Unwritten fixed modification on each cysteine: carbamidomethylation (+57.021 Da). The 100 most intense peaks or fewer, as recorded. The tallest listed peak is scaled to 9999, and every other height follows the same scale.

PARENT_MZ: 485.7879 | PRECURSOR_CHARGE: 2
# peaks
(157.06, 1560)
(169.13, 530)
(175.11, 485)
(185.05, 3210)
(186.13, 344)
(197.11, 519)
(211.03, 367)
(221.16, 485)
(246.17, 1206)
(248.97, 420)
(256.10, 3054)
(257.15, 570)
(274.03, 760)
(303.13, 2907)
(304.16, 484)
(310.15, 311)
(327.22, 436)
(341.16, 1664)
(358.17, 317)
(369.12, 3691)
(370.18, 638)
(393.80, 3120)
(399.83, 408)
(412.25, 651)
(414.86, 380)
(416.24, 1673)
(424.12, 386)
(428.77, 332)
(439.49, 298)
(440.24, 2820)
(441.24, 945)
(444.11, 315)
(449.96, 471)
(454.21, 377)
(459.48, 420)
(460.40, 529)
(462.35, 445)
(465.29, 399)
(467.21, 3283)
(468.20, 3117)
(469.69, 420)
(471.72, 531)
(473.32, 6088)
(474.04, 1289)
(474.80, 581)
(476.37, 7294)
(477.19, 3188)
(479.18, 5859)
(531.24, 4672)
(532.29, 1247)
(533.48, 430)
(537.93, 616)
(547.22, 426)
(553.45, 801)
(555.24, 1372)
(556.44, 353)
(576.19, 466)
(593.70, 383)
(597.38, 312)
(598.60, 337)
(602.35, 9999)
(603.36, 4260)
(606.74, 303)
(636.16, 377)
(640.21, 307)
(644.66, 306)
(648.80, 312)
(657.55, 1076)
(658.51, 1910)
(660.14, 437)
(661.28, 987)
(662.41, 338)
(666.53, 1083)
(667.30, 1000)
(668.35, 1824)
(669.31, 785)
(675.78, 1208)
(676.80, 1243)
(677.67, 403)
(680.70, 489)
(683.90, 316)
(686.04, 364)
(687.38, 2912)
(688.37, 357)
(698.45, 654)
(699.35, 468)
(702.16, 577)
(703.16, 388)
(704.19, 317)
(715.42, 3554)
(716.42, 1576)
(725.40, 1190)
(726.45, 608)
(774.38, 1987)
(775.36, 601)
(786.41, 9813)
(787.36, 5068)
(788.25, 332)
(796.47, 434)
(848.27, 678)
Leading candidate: AIALADIGAR (99%)
Modified residues: none
Theoretical neutral mass: 969.5607 Da
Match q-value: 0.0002
Protein's organism: Chlamydomonas reinhardtii
Observed mass: 969.561 Da
Order taken from the database: A1-I2
Matched peaks: 157.06 is a2+ or y1-H2O+ | 175.11 is y1+ | 185.05 is b2+ | 246.17 is y2+ | 256.10 is b3+ | 303.13 is y3+ | 341.16 is a4+ | 369.12 is b4+ | 370.18 is b4+ iso1 | 393.80 is y8++ | 416.24 is y4+ | 440.24 is b5+ | 441.24 is b5+ iso1 | 531.24 is y5+ | 532.29 is y5+ iso1 | 555.24 is b6+ | 602.35 is y6+ | 603.36 is y6+ iso1 | 668.35 is b7+ | 669.31 is b7+ iso1 | 715.42 is y7+ | 716.42 is y7+ iso1 | 725.40 is b8+ | 726.45 is b8+ iso1 | 786.41 is y8+ | 787.36 is y8+ iso1 | 796.47 is b9+

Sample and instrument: Organism: Chlamydomonas reinhardtii. Proteins were subjected to digestion with trypsin. Fragments were measured at unit resolution, so match them within 0.5 m/z.